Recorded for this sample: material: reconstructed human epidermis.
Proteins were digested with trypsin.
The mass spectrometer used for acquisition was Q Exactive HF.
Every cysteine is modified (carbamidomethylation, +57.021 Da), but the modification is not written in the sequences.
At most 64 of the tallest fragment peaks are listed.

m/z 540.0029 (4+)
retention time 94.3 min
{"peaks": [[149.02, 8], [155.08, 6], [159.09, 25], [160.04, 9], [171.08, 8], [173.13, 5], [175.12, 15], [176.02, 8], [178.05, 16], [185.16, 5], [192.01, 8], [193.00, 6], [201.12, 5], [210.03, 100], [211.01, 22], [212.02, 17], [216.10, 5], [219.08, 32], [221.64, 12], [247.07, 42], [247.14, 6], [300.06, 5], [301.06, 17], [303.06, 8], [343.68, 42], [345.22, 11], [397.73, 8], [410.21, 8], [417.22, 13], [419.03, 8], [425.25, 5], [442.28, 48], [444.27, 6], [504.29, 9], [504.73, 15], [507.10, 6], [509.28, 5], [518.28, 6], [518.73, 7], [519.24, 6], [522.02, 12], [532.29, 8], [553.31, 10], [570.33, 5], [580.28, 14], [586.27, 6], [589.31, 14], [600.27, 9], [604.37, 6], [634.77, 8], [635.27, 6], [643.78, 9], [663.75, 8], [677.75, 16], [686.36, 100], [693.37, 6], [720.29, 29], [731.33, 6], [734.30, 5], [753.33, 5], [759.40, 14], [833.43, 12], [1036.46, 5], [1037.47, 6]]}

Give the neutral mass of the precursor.
2155.982 Da, which is the difference m/z − 1.00728 multiplied by 4.

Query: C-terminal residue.
It is arginine (R).

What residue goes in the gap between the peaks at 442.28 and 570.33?
Taking the difference yields 128.05, in agreement with glutamine (Q), residue mass 128.06.

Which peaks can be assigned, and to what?
175.12 is y1 +R; 345.22 is y3 +GL; 442.28 is y4 +P; 221.64 is y4(2+); 570.33 is y5 +Q; 216.10 is b2 +SQ; 753.33 is b6; 1036.46 is b8 +PW; 518.73 is b8(2+); 600.27 is b9(2+) +Y; 643.78 is b10(2+) +S; 425.25 is y4-NH3; 553.31 is y5-NH3; 634.77 is b10-H2O(2+); 635.27 is b10-NH3(2+); 159.09 is imm W; 1037.47 is b8+i

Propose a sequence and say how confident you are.
SQHERDPWYSWDQPGLR
Probability correct: 99%

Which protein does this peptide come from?
NADH dehydrogenase [ubiquinone] 1 beta subcomplex subunit 8, mitochondrial (NDUFB8, O95169), residues 82 to 98.

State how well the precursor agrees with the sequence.
A theoretical m/z of 540.0029 puts the error at 0.0 ppm.